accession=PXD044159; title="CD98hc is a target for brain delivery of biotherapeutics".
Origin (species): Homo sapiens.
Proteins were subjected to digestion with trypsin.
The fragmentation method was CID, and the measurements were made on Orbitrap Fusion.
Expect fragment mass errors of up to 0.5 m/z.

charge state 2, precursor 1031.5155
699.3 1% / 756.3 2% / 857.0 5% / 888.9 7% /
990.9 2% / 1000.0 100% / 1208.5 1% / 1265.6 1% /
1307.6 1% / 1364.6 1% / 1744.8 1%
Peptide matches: unassigned
Observed mass: 2061.016 Da